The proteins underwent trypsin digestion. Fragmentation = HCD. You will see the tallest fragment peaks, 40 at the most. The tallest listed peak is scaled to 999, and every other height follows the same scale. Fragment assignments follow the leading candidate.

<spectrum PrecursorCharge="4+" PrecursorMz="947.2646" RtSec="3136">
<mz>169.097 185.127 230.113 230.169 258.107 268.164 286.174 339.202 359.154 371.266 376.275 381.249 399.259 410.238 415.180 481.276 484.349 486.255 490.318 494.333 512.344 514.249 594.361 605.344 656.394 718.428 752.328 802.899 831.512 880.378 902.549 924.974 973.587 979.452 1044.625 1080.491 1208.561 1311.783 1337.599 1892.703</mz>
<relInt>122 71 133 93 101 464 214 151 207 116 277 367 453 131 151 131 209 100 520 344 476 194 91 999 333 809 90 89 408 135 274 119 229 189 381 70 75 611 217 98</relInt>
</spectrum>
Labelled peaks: 169.097 (internal-PA) | 185.127 (b2) | 230.113 (internal-TQ) | 230.169 (intact tag) | 258.107 (internal-QE) | 268.164 (b3-H2O) | 286.174 (b3) | 339.202 (internal-PAVA) | 359.154 (internal-TQE) | 371.266 (a4) | 376.275 (y1) | 381.249 (b4-H2O) | 399.259 (b4) | 410.238 (internal-PAVAA) | 415.180 (internal-GLED) | 481.276 (internal-PAVAAA) | 484.349 (a5) | 490.318 (y2) | 494.333 (b5-H2O) | 512.344 (b5) | 605.344 (y3) | 656.394 (y11²⁺) | 718.428 (y4) | 752.328 (internal-PESFYQ) | 831.512 (y5) | 902.549 (y6) | 973.587 (y7) | 1044.625 (y8) | 1311.783 (y11)
Putative peptide: LATILPESFYQQVTQEIGLEDVPAVAAALLDNK[TMT6plex] - 90%
Modifications: a TMT 6/10/11-plex tag on K33
Formula: C169[13C]4H278N39[15N]O54
Mass error: -1.3 ppm
Bond coverage: 13 of 32
Neutral mass: 3785.029 Da